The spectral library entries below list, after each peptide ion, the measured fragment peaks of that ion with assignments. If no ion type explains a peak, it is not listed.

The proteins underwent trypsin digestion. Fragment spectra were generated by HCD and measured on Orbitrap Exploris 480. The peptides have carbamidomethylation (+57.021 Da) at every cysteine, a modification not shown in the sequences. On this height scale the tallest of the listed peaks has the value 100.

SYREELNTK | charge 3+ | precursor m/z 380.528
129.10	100	y1-18
130.09	22	y1-17
136.08	23	Imm-Y
147.11	31	y1
223.11	37	a2
248.16	13	y2
362.20	7	y3
372.18	9	internal EEL
445.24	13	y7(2+)
517.77	5	y8-18(2+)
526.77	15	y8(2+)
665.29	10	b5
Confidence: secure, 99%

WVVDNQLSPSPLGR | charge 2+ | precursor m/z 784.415
159.09	25	Imm-W
175.12	12	y1
232.14	10	y2
243.11	6	internal NQ
258.16	99	a2
286.16	57	b2
358.14	6	internal DNQ
385.22	6	b3
442.28	20	y4
457.20	7	internal VDNQ
529.31	6	y5
614.29	7	b5
626.36	85	y6
713.39	100	y7
725.32	9	b6-17
742.35	6	b6
826.48	63	y8
937.51	5	y9-17
954.54	22	y9
1068.58	35	y10
1166.58	7	y11-17
1183.61	63	y11
1265.65	9	y12-17
1282.67	77	y12
1381.74	8	y13
Confidence: secure, 99%

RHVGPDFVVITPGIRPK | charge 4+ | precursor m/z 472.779
110.07	8	Imm-H
120.08	29	Imm-F
129.10	24	y1-18
130.09	10	y1-17
147.11	23	y1
155.08	8	internal GP
215.14	22	internal IT
331.67	34	b6(2+)
334.22	44	y6(2+)
391.21	19	internal HVGP
405.21	67	b7(2+)
424.27	9	internal PGIR
450.26	9	b4
454.74	49	b8(2+)
504.28	11	b9(2+)
570.37	33	y5
662.34	22	b6
667.42	100	y6
768.47	16	y7
809.40	33	b7
908.47	35	b8
1007.54	15	b9
Confidence: secure, 99%

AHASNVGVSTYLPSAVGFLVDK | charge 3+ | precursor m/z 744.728
110.07	18	Imm-H
120.08	48	Imm-F
129.10	39	y1-18
130.09	10	y1-17
136.08	100	Imm-Y
147.11	20	y1
355.20	10	internal PSAV
368.69	16	b8(2+)
516.79	18	y10(2+)
580.28	16	b6
637.30	32	b7
678.38	22	y6
736.37	28	b8
777.45	10	y7
848.49	11	y8
906.44	25	b10-18
924.45	10	b10
935.53	18	y9
1032.57	83	y10
1069.51	11	b11-18
1087.51	15	b11
1145.66	10	y11
Confidence: secure, 99%